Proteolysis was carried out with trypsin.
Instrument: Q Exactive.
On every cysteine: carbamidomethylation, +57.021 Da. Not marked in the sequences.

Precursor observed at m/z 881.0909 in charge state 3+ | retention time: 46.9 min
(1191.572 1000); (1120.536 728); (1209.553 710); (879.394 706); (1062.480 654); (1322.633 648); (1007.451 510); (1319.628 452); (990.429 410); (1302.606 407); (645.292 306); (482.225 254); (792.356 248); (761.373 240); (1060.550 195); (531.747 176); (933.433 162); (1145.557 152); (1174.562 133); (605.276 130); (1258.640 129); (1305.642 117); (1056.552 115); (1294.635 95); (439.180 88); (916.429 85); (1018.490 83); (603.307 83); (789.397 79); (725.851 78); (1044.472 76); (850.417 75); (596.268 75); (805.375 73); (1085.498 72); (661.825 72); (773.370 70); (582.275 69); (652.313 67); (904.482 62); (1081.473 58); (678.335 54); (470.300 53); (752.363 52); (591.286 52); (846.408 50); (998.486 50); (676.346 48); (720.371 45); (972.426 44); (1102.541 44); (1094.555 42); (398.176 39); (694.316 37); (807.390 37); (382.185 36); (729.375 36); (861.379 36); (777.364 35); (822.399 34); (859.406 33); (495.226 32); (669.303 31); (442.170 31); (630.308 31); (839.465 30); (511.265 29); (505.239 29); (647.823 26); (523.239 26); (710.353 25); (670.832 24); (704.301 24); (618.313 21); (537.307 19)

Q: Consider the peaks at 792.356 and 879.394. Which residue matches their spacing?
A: A residue mass of 87.032, that of serine (S), matches the observed gap of 87.038.

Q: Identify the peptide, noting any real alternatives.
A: {"KTIGEM[Oxidation]EQEFLQALQSFYYDGK": 0.99}

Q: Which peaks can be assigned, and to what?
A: 482.225 -> y4, 495.226 -> y8-H2O++, 523.239 -> b9-NH3++, 531.747 -> b9++, 596.268 -> b10-H2O++, 605.276 -> b10++, 645.292 -> y5, 661.825 -> b11++, 676.346 -> b6, 725.851 -> b12++, 752.363 -> b13-H2O++, 761.373 -> b13++, 792.356 -> y6, 805.375 -> b7, 846.408 -> y14-NH3++, 861.379 -> y7-H2O, 879.394 -> y7, 933.433 -> b8, 990.429 -> y8-NH3, 998.486 -> b9-CH4SO, 1007.451 -> y8, 1044.472 -> b9-H2O, 1062.480 -> b9, 1102.541 -> y9-H2O, 1120.536 -> y9, 1145.557 -> b10-CH4SO, 1174.562 -> y10-NH3, 1191.572 -> y10, 1209.553 -> b10, 1258.640 -> b11-CH4SO, 1294.635 -> a11, 1302.606 -> y11-NH3, 1319.628 -> y11, 1322.633 -> b11

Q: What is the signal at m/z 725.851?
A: The peak at m/z 725.851 is b12++: the first 12 residues (KTIGEMEQEFLQ), charge 2+.

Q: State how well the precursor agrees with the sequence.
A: The calculated value is m/z 881.0879, and the resulting error is +3.4 ppm.

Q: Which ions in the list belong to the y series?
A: y4, y5, y6, y7, y8, y9, y10 and y11.

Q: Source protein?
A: PGR5-like protein 1A, chloroplastic (PGRL1A, Q8H112), residues 90 to 111; the same sequence is also encoded elsewhere (other genes: 2).